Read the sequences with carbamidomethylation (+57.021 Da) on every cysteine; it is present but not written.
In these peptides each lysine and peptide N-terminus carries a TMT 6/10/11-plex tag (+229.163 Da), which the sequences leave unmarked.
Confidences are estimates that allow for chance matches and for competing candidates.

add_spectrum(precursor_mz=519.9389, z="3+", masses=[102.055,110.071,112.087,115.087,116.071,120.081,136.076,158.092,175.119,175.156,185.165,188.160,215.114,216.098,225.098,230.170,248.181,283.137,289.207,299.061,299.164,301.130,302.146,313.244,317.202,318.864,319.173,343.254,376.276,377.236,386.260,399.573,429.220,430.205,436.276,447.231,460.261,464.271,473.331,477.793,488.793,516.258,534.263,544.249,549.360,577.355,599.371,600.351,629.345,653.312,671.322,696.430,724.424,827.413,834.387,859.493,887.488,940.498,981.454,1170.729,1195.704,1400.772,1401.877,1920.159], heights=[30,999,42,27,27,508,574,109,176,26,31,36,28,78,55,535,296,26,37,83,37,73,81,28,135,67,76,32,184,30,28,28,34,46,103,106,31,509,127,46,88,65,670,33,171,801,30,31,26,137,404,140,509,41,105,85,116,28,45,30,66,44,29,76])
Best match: SFLFYHSQSGR (prob. 99%)
Modifications: only the fixed ones; Chemical formula: C69[13C]4H105N18[15N]O19; Precursor mass error: +0.6 ppm; Bond coverage: 9 of 10; Protein match: Interleukin-36 alpha (IL36A, Q9UHA7); Precursor neutral mass: 1556.795 Da
Peaks accounted for:
H immonium	110.071
R-NH3 immonium	112.087
F immonium	120.081
Y immonium	136.076
y1-NH3	158.092
y1	175.119
y2-NH3	215.114
internal SQ	216.098
internal HS	225.098
intact tag	230.170
a1	289.207
internal YH	301.130
y3-NH3	302.146
b1	317.202
y3	319.173
y4-H2O	429.220
y4-NH3	430.205
a2	436.276
y4	447.231
b2	464.271
y5-H2O	516.258
y5	534.263
a3	549.360
b3	577.355
y6-H2O	653.312
y6	671.322
a4	696.430
b4	724.424
y7	834.387
a5	859.493
b5	887.488
y8	981.454

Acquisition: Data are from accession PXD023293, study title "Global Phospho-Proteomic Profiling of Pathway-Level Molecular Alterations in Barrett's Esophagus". Species: Homo sapiens. Protease used: trypsin. Spectrometer: Q Exactive HF-X. Where isotope peaks gave a fragment's charge, it was converted to its singly charged m/z.